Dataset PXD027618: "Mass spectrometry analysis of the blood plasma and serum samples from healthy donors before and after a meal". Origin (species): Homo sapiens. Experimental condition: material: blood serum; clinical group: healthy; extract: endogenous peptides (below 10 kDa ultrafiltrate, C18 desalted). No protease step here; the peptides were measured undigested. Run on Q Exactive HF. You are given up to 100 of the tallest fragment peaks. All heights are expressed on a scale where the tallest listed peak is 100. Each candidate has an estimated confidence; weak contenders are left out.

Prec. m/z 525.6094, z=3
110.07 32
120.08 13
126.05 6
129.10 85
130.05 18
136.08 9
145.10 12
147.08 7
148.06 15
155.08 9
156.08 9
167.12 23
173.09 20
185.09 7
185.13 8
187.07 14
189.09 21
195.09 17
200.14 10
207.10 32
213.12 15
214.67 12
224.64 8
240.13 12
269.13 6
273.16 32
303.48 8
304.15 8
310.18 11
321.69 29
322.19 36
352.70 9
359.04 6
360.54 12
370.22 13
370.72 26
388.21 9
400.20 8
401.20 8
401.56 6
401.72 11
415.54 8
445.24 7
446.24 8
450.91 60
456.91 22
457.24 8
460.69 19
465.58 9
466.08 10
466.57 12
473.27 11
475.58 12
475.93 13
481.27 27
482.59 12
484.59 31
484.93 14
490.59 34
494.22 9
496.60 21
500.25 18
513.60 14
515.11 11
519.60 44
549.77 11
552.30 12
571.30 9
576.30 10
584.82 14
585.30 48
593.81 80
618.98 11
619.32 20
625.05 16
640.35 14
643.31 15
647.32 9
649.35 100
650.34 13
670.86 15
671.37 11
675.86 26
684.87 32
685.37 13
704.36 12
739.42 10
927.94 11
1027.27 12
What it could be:
- ERDLERAEVAKATS: 99%
Modifications: none
Formula: C64H111N21O25
Monoisotopic mass: 1573.8060 Da
Mass error: +0.2 ppm
Intensity explained: 25%
Cleavages seen: 8 of 13
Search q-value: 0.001
Stretches of unproven order: R2-E5, A7-E8, T13-S14
Annotated peaks: 207.10 = y2 | 482.59 = y13(3+) | 643.31 = b5 | 400.20 = b6(2+) | 500.25 = b8(2+) | 549.77 = b9(2+) | 585.30 = b10(2+) | 649.35 = b11(2+) | 684.87 = b12(2+) | 189.09 = y2-H2O | 269.13 = b2-NH3 | 576.30 = b10-H2O(2+) | 640.35 = b11-H2O(2+) | 675.86 = b12-H2O(2+) | 519.60 = parent-H2O(3+)